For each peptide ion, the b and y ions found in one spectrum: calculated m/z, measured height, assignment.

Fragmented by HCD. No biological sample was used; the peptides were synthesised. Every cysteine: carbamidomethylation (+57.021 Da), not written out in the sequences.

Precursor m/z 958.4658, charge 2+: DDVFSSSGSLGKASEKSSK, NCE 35
1439.73(1500) y15 | 1352.70(900) y14 | 1265.67(1200) y13 | 1178.64(1700) y12 | 1121.62(600) y11 | 1034.58(900) y10 | 921.50(3201) y9 | 900.95(400) y18++ | 882.35(300) b9 | 864.48(1000) y8 |
843.44(900) y17++ | 793.90(2000) y16++ | 736.38(2800) y7 | 720.37(1899) y15++ | 676.85(1300) y14++ | 665.35(2300) y6 | 633.34(600) y13++ | 589.82(400) y12++ | 578.31(700) y5 | 564.23(700) b5 |
477.20(1500) b4 | 449.27(1801) y4 | 330.13(10000) b3 | 321.18(3701) y3 | 234.14(1600) y2 | 231.06(4099) b2 | 147.11(1200) y1

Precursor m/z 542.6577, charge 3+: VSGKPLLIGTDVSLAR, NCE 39
1254.74(1500) y12 | 1157.69(300) y11 | 1081.63(200) b11 | 1044.60(900) y10 | 931.52(2600) y9 | 865.55(200) b9 | 818.44(10000) y8 | 808.53(600) b8 | 761.42(2100) y7 | 695.45(5698) b7 |
660.37(4800) y6 | 582.36(2000) b6 | 545.34(8901) y5 | 469.28(200) b5 | 446.27(7700) y4 | 372.22(700) b4 | 359.24(1600) y3 | 348.23(200) b7++ | 246.16(1200) y2 | 187.11(2200) b2 |
175.12(3301) y1

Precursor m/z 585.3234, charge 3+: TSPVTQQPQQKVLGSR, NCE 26
1012.59(345) y9 | 783.44(10000) y14++ | 734.92(2069) y13++ | 685.38(7929) y12++ | 634.86(1034) y11++ | 570.83(345) y10++ | 531.32(345) y5 | 506.80(1379) y9++ | 432.26(345) y4 | 189.09(2069) b2

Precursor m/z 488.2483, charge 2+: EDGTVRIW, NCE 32
846.45(2700) y7 | 731.42(9302) y6 | 674.40(2700) y5 | 658.32(900) b6 | 573.35(10000) y4 | 474.28(8101) y3 | 318.18(1200) y2 | 245.08(700) b2 | 205.10(3799) y1

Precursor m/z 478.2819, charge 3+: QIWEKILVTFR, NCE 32
1005.61(600) y8 | 876.57(1300) y7 | 798.45(300) b6 | 748.47(3301) y6 | 685.37(200) b5 | 652.89(300) y10++ | 635.39(9102) y5 | 596.35(1700) y9++ | 522.30(10000) y4 | 503.31(300) y8++ |
438.79(1100) y7++ | 428.23(100) b3 | 423.24(8301) y3 | 322.19(1300) y2 | 318.20(100) y5++ | 261.66(200) y4++ | 242.15(500) b2 | 212.12(200) y3++ | 175.12(1600) y1